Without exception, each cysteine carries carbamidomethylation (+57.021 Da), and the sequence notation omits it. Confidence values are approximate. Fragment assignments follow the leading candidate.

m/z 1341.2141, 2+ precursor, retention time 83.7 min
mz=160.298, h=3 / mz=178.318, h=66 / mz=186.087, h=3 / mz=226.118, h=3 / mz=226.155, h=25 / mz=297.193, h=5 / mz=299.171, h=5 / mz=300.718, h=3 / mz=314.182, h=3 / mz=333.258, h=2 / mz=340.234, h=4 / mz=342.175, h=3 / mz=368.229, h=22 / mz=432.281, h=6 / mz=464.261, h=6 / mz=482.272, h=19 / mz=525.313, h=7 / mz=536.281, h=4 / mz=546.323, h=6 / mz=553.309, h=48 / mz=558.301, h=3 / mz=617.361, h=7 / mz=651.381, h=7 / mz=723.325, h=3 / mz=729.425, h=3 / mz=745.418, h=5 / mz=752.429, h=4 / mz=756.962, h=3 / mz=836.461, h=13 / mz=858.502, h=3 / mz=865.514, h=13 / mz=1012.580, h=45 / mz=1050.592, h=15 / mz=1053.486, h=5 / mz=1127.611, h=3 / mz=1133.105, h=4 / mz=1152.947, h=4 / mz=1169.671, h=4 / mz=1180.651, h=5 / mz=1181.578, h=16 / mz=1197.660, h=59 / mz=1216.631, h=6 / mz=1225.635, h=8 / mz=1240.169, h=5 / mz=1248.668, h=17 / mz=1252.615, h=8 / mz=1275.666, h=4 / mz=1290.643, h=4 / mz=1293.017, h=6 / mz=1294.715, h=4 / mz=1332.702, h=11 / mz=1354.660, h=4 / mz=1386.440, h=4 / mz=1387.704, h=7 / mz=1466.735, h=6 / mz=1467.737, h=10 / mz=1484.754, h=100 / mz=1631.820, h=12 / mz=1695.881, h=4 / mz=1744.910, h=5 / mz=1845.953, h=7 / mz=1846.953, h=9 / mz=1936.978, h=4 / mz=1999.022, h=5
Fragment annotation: y4 at 432.281 | y5 at 546.323 | y6 at 617.361 | y7 at 745.418 | y8 at 858.502 | y12 at 1290.643 | y13 at 1387.704 | y14 at 1484.754 | y15 at 1631.820 | y16 at 1744.910 | y17 at 1845.953 | y24^2+ at 1248.668 | b2 at 186.087 | b5 at 482.272 | b6 at 553.309 | b9 at 836.461 | b11 at 1050.592 | b12 at 1197.660 | b13 at 1294.715 | b25^2+ at 1275.666 | y14-18 at 1466.735 | y14-17 at 1467.737 | b5-18 at 464.261 | b6-17 at 536.281 | b24-17^2+ at 1216.631 | a6 at 525.313 | a12 at 1169.671 | p-17^2+ at 1332.702 | internal QP at 226.118 | internal PK at 226.155 | internal PKA at 297.193 | internal ANK at 314.182 | internal PKAA at 368.229 | y17 M+1 at 1846.953
Match: GQPKAAPSVTLFPPSSEELQANKATL (prob. 0.99)
Modifications: none; Molecular formula: C119H193N31O39; Calculated mass: 2680.4072 Da; Error: +2.4 ppm; Cleavages seen: 15 of 25; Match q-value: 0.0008

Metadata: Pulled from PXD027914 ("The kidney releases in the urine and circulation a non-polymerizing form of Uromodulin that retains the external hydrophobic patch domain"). Sample source (organism): Homo sapiens. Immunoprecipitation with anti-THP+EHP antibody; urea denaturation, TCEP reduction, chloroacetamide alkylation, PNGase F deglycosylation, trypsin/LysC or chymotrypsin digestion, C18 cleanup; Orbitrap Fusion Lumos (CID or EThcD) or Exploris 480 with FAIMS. Recorded for this sample: method: Orbitrap Fusion Lumos, chymotrypsin digest, EThcD. Protease used: chymotrypsin. Peptides were fragmented with HCD.